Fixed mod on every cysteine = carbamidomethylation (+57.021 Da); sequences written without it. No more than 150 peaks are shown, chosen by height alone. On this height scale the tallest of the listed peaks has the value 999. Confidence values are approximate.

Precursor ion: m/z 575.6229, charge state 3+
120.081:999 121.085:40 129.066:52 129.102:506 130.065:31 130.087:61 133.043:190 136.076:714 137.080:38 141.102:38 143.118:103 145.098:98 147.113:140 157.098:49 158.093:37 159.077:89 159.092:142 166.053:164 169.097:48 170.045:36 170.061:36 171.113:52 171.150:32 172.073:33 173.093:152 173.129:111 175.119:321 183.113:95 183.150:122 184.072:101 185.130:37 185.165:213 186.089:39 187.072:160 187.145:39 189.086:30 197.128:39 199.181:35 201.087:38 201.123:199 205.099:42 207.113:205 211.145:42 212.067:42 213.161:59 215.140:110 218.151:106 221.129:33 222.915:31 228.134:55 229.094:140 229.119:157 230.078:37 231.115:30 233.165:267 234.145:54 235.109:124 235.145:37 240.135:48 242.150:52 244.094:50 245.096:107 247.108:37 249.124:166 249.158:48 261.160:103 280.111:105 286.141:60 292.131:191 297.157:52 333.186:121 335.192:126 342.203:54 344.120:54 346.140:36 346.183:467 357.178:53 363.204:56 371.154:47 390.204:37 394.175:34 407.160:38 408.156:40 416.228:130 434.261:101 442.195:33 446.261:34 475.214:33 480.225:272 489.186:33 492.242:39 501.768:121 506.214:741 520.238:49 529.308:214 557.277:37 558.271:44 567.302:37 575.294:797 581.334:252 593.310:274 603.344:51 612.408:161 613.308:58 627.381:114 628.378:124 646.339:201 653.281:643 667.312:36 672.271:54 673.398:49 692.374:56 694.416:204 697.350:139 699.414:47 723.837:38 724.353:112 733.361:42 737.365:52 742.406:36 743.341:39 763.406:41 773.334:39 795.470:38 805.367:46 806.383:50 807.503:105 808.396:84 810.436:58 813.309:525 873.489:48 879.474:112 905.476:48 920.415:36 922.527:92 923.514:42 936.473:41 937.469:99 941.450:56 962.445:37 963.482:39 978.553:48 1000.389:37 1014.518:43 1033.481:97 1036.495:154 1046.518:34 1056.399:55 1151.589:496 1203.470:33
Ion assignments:
mz,ion
175.119,y1 +R
333.186,y3 +GT
480.225,y4 +M[Oxidation]
593.310,y5 +I
297.157,y5²⁺
692.374,y6 +V
763.406,y7 +A
963.482,y9 +AE
806.383,y14²⁺
261.160,b2 +LF
390.204,b3 +E
962.445,b8
1033.481,b9 +A
158.093,y1-NH3
416.228,y4-CH4SO
529.308,y5-CH4SO
628.378,y6-CH4SO
699.414,y7-CH4SO
1014.518,y10-CH4SO
723.837,y13-H2O²⁺
724.353,y13-NH3²⁺
558.271,b10-NH3²⁺
233.165,a2
120.081,immonium F
121.085,immonium F iso1
Candidates:
1. LFEEKDAEAVIM[Oxidation]GTR 99%
PTMs: oxidation on M12; Chemical formula: C74H121N19O26S; Share of listed intensity explained: 21%; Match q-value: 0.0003; Protein match: Mannose-1-phosphate guanyltransferase (SMACR_06963, A0A8S8ZJ48); Organism: Sordaria macrospora

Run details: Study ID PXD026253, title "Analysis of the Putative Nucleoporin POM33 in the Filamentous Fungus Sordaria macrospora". Sample: Sordaria macrospora. Recorded for this sample: material: mycelium; medium: biomalt maize medium (BMM), liquid; time: 3 days growth; extract: anti-TagRFP-T pulldown, in-gel tryptic digest. Protein digestion was performed with trypsin. The peptides were measured on Q Exactive HF. Peaks come from MaxQuant's processed lists, in which most multiply charged fragments are given as 1+.